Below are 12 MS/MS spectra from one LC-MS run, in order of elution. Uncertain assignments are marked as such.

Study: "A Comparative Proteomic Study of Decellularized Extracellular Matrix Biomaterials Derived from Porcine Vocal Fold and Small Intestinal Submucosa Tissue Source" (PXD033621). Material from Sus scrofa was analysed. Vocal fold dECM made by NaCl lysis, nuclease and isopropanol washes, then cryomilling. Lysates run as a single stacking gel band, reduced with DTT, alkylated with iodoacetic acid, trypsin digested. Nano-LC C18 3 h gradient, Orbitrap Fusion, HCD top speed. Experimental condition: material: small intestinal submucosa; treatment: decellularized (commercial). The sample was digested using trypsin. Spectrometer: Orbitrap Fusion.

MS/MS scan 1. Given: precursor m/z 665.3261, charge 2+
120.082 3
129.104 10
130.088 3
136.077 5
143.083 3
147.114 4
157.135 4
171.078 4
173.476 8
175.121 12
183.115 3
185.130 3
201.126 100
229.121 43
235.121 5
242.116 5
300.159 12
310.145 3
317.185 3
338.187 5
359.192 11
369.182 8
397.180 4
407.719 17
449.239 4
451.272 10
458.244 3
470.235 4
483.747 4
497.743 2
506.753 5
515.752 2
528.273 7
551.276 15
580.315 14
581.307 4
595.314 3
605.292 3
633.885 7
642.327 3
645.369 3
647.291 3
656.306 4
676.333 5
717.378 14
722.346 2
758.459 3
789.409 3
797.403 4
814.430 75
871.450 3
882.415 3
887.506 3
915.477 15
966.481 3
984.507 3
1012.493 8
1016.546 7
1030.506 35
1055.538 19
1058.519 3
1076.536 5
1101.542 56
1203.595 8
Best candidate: DIAS[Formyl]TPHELYR (prob. 0.90)
Share of listed intensity explained: 74% | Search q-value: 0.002 | Neutral mass: 1328.638 Da | Order not fixed by the main ion series: D1-I2
Ion assignments:
* 136.077 = Imm-Y
* 157.135 = internal IA-CO
* 175.121 = y1
* 185.130 = internal IA
* 201.126 = a2
* 229.121 = b2
* 235.121 = internal PH
* 300.159 = b3
* 338.187 = y2
* 359.192 = y5++
* 397.180 = b4-H2O
* 407.719 = y6++
* 449.239 = y7-H2O++
* 451.272 = y3
* 458.244 = y7++
* 506.753 = y8-H2O++
* 515.752 = y8++
* 551.276 = y9++
* 580.315 = y4
* 717.378 = y5
* 797.403 = y6-NH3
* 814.430 = y6
* 915.477 = y7
* 1012.493 = y8-H2O
* 1030.506 = y8
* 1101.542 = y9

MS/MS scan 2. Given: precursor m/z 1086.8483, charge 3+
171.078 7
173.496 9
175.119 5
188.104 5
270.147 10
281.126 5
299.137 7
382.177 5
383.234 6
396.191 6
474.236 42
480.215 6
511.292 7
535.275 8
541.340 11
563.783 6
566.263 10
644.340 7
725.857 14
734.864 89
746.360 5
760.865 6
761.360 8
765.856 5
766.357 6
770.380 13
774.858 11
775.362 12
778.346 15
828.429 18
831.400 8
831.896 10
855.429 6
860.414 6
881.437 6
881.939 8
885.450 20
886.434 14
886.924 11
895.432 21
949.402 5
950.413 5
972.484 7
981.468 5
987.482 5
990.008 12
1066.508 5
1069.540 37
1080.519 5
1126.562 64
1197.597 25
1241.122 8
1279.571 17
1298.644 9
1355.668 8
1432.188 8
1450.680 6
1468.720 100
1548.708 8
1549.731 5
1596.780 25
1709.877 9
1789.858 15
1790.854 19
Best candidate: DKLNENQQVDHEVGLAWGYVSQ[Deamidated]DGGEGRR isolated at M+1 (prob. 0.30) or DKLNENQQVDHEVGLAWGYVSQDGGEGRR isolated at M+2 (prob. 0.10) or anything else (prob. 0.60)
Neutral mass: 3257.523 Da (M+1 peak)
Ion assignments, assuming the first:
* 175.119 = y1
* 535.275 = b9++
* 746.360 = y7
* 766.357 = b13-H2O++
* 775.362 = b13++
* 860.414 = b15++
* 886.924 = b16-H2O++
* 895.432 = y17-H2O++
* 1069.540 = b9
* 1080.519 = parent-H2O+++
* 1450.680 = b12
* 1549.731 = b13
* 1789.858 = y17-H2O
* 1790.854 = b16

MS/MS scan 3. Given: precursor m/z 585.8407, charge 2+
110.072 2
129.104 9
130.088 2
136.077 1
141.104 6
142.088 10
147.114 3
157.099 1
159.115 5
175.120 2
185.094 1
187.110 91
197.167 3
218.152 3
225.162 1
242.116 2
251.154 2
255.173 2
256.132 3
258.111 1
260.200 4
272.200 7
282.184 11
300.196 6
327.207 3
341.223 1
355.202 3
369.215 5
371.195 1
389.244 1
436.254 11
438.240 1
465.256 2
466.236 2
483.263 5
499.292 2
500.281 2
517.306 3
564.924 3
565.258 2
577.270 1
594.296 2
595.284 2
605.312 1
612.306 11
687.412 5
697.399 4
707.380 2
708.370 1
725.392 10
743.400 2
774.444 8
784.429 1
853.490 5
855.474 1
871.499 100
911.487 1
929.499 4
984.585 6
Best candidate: K[Carboxymethyl]IPSGLQELK (prob. 0.75) or anything else (prob. 0.25)
Neutral mass: 1169.667 Da
Ion assignments:
* 129.104 = y1-H2O
* 130.088 = y1-NH3
* 147.114 = y1
* 157.099 = internal PS-CO
* 159.115 = a1
* 185.094 = internal PS
* 242.116 = internal PSG
* 258.111 = internal QE
* 260.200 = y2
* 272.200 = a2
* 282.184 = b2-H2O
* 300.196 = b2
* 355.202 = internal IPSG
* 371.195 = internal LQE
* 389.244 = y3
* 436.254 = y8++
* 483.263 = internal PSGLQ
* 499.292 = y4-H2O
* 500.281 = y4-NH3
* 517.306 = y4
* 612.306 = internal PSGLQE
* 687.412 = y6
* 774.444 = y7
* 853.490 = y8-H2O
* 871.499 = y8
* 911.487 = b8
* 984.585 = y9

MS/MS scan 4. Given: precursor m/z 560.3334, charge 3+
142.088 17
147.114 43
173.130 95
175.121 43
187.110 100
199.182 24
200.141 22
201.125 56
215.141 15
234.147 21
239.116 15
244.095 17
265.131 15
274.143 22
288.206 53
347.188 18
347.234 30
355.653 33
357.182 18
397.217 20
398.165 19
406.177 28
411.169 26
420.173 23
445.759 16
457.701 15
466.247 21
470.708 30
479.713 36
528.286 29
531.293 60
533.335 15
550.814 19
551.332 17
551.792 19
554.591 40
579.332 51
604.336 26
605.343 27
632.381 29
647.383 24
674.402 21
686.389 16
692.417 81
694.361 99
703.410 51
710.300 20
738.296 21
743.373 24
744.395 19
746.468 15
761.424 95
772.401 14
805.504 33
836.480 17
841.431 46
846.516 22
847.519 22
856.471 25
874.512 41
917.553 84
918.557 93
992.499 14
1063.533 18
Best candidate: NLHTLILINNK[Carboxymethyl]ISK (prob. 0.75) or anything else (prob. 0.25)
Neutral mass: 1677.978 Da
Ion assignments:
* 147.114 = y1
* 200.141 = a2
* 234.147 = y2
* 347.188 = b3-H2O
* 347.234 = y3
* 466.247 = b4
* 528.286 = internal INNK[Carboxymethyl]
* 533.335 = y4
* 579.332 = b5
* 647.383 = y5
* 674.402 = b6-H2O
* 692.417 = b6
* 744.395 = y6-NH3
* 761.424 = y6
* 805.504 = b7
* 874.512 = y7

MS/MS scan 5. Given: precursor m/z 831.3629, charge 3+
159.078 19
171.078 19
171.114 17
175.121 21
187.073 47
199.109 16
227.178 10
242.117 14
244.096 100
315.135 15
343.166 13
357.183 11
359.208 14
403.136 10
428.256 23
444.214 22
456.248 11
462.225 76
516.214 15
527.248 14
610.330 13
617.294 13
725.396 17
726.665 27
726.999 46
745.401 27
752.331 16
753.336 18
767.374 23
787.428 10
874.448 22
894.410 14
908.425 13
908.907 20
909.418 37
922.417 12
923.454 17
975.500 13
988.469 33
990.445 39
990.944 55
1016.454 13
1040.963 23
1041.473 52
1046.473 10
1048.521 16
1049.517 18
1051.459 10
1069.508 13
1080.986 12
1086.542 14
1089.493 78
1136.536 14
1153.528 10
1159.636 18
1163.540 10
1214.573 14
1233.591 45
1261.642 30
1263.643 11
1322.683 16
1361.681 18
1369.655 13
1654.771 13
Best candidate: DAGAPTYM[Dioxidation]YEFQYRPSFSSDK (prob. 0.40) or anything else (prob. 0.60)
Neutral mass: 2491.067 Da
Ion assignments:
* 159.078 = a2
* 187.073 = b2
* 244.096 = b3
* 315.135 = b4
* 462.225 = y8++
* 767.374 = y7
* 908.907 = y14++
* 923.454 = y8
* 990.445 = y15++
* 990.944 = y15++ isotope
* 1040.963 = y16++
* 1041.473 = y16++ isotope
* 1069.508 = y9-NH3
* 1080.986 = y17-NH3++
* 1086.542 = y9
* 1089.493 = y17++
* 1153.528 = y19++
* 1214.573 = y10
* 1361.681 = y11

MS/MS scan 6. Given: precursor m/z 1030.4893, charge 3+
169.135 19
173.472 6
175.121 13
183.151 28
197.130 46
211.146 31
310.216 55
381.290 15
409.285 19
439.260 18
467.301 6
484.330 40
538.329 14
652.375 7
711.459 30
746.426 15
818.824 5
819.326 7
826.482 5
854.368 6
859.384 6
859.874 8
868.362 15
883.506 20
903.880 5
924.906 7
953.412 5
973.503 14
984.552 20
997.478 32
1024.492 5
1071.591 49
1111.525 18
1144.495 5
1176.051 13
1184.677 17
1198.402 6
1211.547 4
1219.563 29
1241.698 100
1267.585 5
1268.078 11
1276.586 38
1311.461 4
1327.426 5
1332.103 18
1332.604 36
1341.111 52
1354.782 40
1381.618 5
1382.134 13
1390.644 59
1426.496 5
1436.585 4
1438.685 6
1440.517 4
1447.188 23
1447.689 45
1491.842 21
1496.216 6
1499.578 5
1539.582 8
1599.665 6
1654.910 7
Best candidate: VPIVENSEC[Carboxymethyl]DM[Dioxidation]QYHLGLSTGDNIPIVR (prob. 0.85) or anything else (prob. 0.15)
Share of listed intensity explained: 91% | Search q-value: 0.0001 | Neutral mass: 3088.446 Da | Order not fixed by the main ion series: C9-D10, M11-Q12, N22-I23, P24-V26
Ion assignments:
* 169.135 = a2
* 175.121 = y1
* 183.151 = internal PI-CO
* 197.130 = b2
* 211.146 = internal PI
* 310.216 = b3
* 381.290 = a4
* 409.285 = b4
* 439.260 = internal PIVE
* 467.301 = y4-NH3
* 484.330 = y4
* 538.329 = b5
* 652.375 = b6
* 711.459 = y6
* 746.426 = y14++
* 826.482 = y7
* 868.362 = b14++
* 883.506 = y8
* 924.906 = b15++
* 953.412 = b16++
* 973.503 = y17++
* 984.552 = y9
* 997.478 = y26+++
* 1024.492 = parent-H2O+++
* 1071.591 = y10
* 1111.525 = y19++
* 1144.495 = b10
* 1176.051 = y20++
* 1184.677 = y11
* 1219.563 = y21++
* 1241.698 = y12
* 1267.585 = y22-H2O++
* 1268.078 = y22-NH3++
* 1276.586 = y22++
* 1332.103 = y23-H2O++
* 1332.604 = y23-NH3++
* 1341.111 = y23++
* 1354.782 = y13
* 1382.134 = y24-NH3++
* 1390.644 = y24++
* 1438.685 = y25-NH3++
* 1447.188 = y25++
* 1447.689 = y25++ isotope
* 1491.842 = y14
* 1654.910 = y15

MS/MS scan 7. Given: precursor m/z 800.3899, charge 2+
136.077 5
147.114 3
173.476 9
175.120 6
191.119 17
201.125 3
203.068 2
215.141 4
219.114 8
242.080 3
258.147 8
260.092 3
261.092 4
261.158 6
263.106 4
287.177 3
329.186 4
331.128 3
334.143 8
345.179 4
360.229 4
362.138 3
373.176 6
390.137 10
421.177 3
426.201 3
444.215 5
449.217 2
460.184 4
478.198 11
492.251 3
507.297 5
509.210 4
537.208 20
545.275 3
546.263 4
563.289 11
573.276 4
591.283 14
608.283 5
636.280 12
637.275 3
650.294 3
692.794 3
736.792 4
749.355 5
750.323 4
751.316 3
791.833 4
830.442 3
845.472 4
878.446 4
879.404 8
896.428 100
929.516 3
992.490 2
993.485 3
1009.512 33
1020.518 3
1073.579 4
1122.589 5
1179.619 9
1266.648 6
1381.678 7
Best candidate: AFDSGIIPM[Dioxidation]EFVNK (prob. 0.85) or anything else (prob. 0.15)
Share of listed intensity explained: 75% | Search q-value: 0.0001 | Neutral mass: 1598.765 Da | Order not fixed by the main ion series: A1-F2, P8-E10
Ion assignments:
* 147.114 = y1
* 191.119 = a2
* 203.068 = internal DS
* 219.114 = b2
* 242.080 = internal DSG-H2O
* 258.147 = internal SGI
* 260.092 = internal DSG
* 261.092 = internal PM[Dioxidation]
* 261.158 = y2
* 263.106 = internal FD
* 334.143 = b3
* 360.229 = y3
* 373.176 = internal DSGI
* 390.137 = internal PM[Dioxidation]E
* 421.177 = b4
* 460.184 = b5-H2O
* 478.198 = b5
* 507.297 = y4
* 537.208 = internal PM[Dioxidation]EF
* 563.289 = a6
* 573.276 = b6-H2O
* 591.283 = b6
* 636.280 = internal PM[Dioxidation]EFV
* 750.323 = internal PM[Dioxidation]EFVN
* 879.404 = y7-NH3
* 896.428 = y7
* 992.490 = y8-NH3
* 993.485 = y8-NH3 isotope
* 1009.512 = y8
* 1122.589 = y9
* 1179.619 = y10
* 1266.648 = y11
* 1381.678 = y12

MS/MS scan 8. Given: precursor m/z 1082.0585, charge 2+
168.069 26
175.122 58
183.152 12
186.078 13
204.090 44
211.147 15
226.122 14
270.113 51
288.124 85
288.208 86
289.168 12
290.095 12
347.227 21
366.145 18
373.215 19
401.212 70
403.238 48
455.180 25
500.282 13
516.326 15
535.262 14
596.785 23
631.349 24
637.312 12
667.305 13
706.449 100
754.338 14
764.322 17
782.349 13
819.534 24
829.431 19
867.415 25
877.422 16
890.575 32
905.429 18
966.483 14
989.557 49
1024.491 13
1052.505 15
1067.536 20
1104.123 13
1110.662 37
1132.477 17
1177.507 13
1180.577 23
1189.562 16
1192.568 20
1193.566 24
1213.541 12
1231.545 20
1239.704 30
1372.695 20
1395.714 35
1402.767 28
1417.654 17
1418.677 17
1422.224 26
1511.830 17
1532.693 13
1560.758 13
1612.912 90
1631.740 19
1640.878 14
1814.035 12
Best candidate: LQNLDALTNLTVLSM[Dioxidation]QSNR (prob. 0.40) or anything else (prob. 0.60)
Neutral mass: 2162.102 Da
Ion assignments:
* 175.122 = y1
* 289.168 = y2
* 867.415 = y7
* 966.483 = y8
* 1067.536 = y9
* 1395.714 = y12

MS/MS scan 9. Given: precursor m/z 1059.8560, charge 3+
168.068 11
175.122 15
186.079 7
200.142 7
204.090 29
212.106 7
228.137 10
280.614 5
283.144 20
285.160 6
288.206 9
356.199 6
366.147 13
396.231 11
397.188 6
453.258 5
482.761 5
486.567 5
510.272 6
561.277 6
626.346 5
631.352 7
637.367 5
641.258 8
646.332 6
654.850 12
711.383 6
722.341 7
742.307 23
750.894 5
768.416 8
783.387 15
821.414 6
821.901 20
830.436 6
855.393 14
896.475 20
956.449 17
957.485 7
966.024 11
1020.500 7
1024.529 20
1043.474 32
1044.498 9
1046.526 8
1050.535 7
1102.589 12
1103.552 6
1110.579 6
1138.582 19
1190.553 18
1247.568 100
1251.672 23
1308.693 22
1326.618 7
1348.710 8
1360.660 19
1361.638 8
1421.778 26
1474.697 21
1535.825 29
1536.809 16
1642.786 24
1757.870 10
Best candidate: FQEHLQLQNLGINPANIGFSTLTM[Dioxidation]ESDK (prob. 0.40) or anything else (prob. 0.60)
Neutral mass: 3176.546 Da
Ion assignments:
* 200.142 = internal NL-CO
* 212.106 = internal NP
* 228.137 = internal NL
* 283.144 = internal NPA
* 285.160 = internal NLG
* 356.199 = internal LQN
* 396.231 = internal INPA
* 397.188 = internal NPAN
* 561.277 = b9-NH3++
* 626.346 = b10++
* 641.258 = y5
* 646.332 = b11-NH3++
* 654.850 = b11++
* 711.383 = b12++
* 742.307 = y6
* 768.416 = b13++
* 783.387 = b6
* 821.901 = y15++
* 855.393 = y7
* 896.475 = b7
* 956.449 = y8
* 966.024 = b17++
* 1024.529 = b8
* 1043.474 = y9
* 1102.589 = b20-H2O++
* 1138.582 = b9
* 1190.553 = y10
* 1247.568 = y11
* 1251.672 = b10
* 1308.693 = b11
* 1360.660 = y12
* 1421.778 = b12
* 1474.697 = y13
* 1535.825 = b13
* 1642.786 = y15

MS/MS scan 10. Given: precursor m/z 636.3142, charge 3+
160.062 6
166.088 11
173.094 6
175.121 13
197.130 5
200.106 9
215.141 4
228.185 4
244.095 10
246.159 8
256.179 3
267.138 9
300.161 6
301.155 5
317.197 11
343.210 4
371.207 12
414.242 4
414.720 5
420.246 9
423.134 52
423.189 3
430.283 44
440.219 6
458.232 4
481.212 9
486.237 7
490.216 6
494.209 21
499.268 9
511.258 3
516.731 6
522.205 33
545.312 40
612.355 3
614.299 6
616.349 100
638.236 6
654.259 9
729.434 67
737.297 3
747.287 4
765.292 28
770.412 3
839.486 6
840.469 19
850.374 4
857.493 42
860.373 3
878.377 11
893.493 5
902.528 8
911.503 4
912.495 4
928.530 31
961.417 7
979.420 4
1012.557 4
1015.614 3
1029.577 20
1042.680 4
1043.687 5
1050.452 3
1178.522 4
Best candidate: C[Trioxidation]DRVDQLTAQLADLAAR (prob. 0.85) or anything else (prob. 0.15)
Share of listed intensity explained: 86% | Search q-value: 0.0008 | Neutral mass: 1905.921 Da | Order not fixed by the main ion series: C1-R3, D5-Q6
Ion assignments:
* 173.094 = internal TA
* 175.121 = y1
* 197.130 = internal LT-H2O
* 200.106 = internal AQ
* 215.141 = internal LT
* 228.185 = internal RV-CO
* 244.095 = internal DQ
* 246.159 = y2
* 256.179 = internal RV
* 300.161 = y6-NH3++
* 301.155 = internal TAQ
* 317.197 = y3
* 371.207 = internal DRV
* 414.242 = internal QLTA
* 420.246 = y8-H2O++
* 423.134 = b3
* 430.283 = y4
* 458.232 = internal DQLT
* 481.212 = b8-H2O++
* 486.237 = internal DRVD
* 490.216 = b8++
* 494.209 = a4
* 499.268 = internal RVDQ
* 516.731 = b9-H2O++
* 522.205 = b4
* 545.312 = y5
* 616.349 = y6
* 729.434 = y7
* 737.297 = a6
* 747.287 = b6-H2O
* 765.292 = b6
* 839.486 = y8-H2O
* 840.469 = y8-NH3
* 857.493 = y8
* 860.373 = b7-H2O
* 878.377 = b7
* 911.503 = y9-NH3
* 928.530 = y9
* 961.417 = b8-H2O
* 979.420 = b8
* 1012.557 = y10-NH3
* 1029.577 = y10
* 1178.522 = b10

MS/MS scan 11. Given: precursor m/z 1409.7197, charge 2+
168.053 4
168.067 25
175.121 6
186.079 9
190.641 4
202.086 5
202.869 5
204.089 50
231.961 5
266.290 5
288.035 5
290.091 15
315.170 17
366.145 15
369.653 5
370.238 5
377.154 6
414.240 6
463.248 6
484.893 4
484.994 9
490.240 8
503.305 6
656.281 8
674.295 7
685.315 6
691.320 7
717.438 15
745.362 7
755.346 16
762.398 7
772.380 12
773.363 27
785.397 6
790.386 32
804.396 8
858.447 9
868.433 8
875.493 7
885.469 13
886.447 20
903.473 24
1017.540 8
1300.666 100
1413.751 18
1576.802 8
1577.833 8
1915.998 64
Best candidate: SNLVGM[Dioxidation]GVIPLEYLPGENADTLGLTGR (prob. 0.40) or anything else (prob. 0.60)
Neutral mass: 2817.425 Da
Ion assignments:
* 175.121 = y1
* 202.086 = b2
* 315.170 = b3
* 377.154 = internal VGM[Dioxidation]G
* 414.240 = b4
* 503.305 = y5
* 674.295 = b7-NH3
* 691.320 = b7
* 717.438 = y7
* 772.380 = b8-H2O
* 773.363 = b8-NH3
* 790.386 = b8
* 885.469 = b9-H2O
* 886.447 = b9-NH3
* 903.473 = b9
* 1017.540 = y10
* 1300.666 = y13
* 1413.751 = y14
* 1915.998 = y18

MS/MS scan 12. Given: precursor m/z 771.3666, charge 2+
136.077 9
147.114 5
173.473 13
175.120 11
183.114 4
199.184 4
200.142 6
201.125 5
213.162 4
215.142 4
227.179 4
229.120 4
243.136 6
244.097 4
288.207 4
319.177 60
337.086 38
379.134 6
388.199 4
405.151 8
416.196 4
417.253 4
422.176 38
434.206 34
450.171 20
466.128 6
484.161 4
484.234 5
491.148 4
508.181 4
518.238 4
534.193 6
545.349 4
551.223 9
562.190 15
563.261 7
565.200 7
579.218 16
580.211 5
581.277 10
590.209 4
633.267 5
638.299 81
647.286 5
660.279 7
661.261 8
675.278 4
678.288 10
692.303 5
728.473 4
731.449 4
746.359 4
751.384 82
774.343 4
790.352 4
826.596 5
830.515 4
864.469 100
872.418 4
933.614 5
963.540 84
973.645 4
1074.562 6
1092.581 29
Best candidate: AC[Trioxidation]NLEVILGFDGSR (prob. 0.85) or anything else (prob. 0.15)
Share of listed intensity explained: 81% | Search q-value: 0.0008 | Neutral mass: 1540.719 Da | Order not fixed by the main ion series: A1-N3, G12-S13
Ion assignments:
* 175.120 = y1
* 199.184 = internal IL-CO
* 201.125 = internal EV-CO
* 213.162 = internal VI
* 215.142 = internal LE-CO
* 227.179 = internal IL
* 229.120 = internal EV
* 243.136 = internal LE
* 319.177 = y3
* 337.086 = b3
* 379.134 = internal C[Trioxidation]NL
* 416.196 = y4-H2O
* 422.176 = a4
* 434.206 = y4
* 450.171 = b4
* 508.181 = internal C[Trioxidation]NLE
* 551.223 = a5
* 562.190 = b5-NH3
* 563.261 = y5-H2O
* 579.218 = b5
* 581.277 = y5
* 638.299 = y6
* 660.279 = b6-H2O
* 661.261 = b6-NH3
* 678.288 = b6
* 751.384 = y7
* 774.343 = b7-NH3
* 864.469 = y8
* 963.540 = y9
* 1092.581 = y10